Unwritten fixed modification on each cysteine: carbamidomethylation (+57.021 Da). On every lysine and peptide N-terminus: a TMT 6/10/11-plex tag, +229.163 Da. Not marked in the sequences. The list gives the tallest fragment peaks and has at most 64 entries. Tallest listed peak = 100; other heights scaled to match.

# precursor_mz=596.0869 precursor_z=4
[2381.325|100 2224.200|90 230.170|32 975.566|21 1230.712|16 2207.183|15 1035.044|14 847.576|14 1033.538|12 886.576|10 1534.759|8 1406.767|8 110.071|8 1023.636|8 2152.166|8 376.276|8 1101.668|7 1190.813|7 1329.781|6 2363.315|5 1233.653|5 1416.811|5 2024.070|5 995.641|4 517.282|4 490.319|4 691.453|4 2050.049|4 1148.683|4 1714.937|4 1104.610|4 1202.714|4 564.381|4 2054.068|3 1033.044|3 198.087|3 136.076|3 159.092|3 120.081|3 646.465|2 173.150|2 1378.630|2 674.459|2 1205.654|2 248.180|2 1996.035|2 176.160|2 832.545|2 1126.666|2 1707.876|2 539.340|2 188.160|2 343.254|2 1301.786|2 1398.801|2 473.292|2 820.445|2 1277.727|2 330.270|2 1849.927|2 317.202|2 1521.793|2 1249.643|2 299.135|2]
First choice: SKWDEEWDKNK
ID confidence: high
PTMs: only the fixed ones
Theoretical neutral mass: 2380.3198 Da
Precursor mass error: -0.6 ppm
Neutral mass: 2380.318 Da
Order taken from the database: W7-D8
Fragment annotation:
p	2381.325
tag ion	230.170
b4	975.566
y3	847.576
b8	1534.759
y7	1406.767
y1	376.276
b6	1233.653
y2	490.319
y5	1148.683
b5	1104.610
immonium W	159.092
a2	646.465
b2	674.459
a6	1205.654
a3	832.545
y9	1707.876
y2-NH3	473.292
y6	1277.727
b1	317.202
y8	1521.793

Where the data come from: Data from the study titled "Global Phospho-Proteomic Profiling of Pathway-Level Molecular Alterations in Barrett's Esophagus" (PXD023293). The analysed material came from Homo sapiens. Experimental condition: material: esophageal biopsy; multiplexed: Barrett's esophagus, paired adjacent normal and non-Barrett's control biopsies. The protease here was trypsin. The data come from Q Exactive HF-X. The peak lists were processed by MaxQuant, which moves fragments of known charge to their 1+ m/z.